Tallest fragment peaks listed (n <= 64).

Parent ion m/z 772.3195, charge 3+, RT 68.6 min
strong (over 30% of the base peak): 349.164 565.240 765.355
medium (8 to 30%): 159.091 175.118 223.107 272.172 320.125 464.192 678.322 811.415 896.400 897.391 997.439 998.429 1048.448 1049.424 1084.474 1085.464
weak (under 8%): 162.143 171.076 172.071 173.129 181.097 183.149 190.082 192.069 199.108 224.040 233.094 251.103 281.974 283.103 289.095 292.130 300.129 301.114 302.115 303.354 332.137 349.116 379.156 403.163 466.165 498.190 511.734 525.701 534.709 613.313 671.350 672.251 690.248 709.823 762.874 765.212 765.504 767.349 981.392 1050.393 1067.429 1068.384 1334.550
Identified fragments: 175.12 y1 +R | 349.16 y2 +C[Propionamide] | 464.19 y3 +D | 565.24 y4 +T | 678.32 y5 +I | 765.36 y6 +S | 896.40 y7 +M | 997.44 y8 +T | 1084.47 y9 +S | 301.11 b3 +N[Deamidated]GQ | 690.25 b6 +TNC[Propionamide] | 332.14 y2-NH3 | 283.10 b3-H2O | 498.19 b5-H2O | 1050.39 b9-H2O | 223.11 int. SY-CO | 233.09 int. TM | 251.10 int. SY | 289.10 int. NC[Propionamide] | 292.13 int. YQ | 302.12 int. STM-H2O | 320.13 int. STM
Peptide call: N[Deamidated]GQTNC[Propionamide]YQSYSTMSITDC[Propionamide]R - toss-up; else NGQTN[Deamidated]C[Propionamide]YQSYSTMSITDC[Propionamide]R - toss-up; else NGQ[Deamidated]TNC[Propionamide]YQSYSTMSITDC[Propionamide]R - long shot; else NGQTNC[Propionamide]YQSYSTMSITDC[Propionamide]R isolated at M+1 - long shot
Organism: Bos taurus
Observed mass: 2313.937 Da

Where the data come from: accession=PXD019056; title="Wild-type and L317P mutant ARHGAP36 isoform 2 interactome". Derived from Mus musculus. Sample details: strain: NIH-3T3; material: fibroblast cells; treatment: retroviral transduction of ARHGAP36-LAP; time: 24 hours after transduction; medium: DMEM with 10% calf serum; extract: LAP tandem affinity purification (anti-GFP and S-protein beads), on-bead digest. Proteins were digested with trypsin.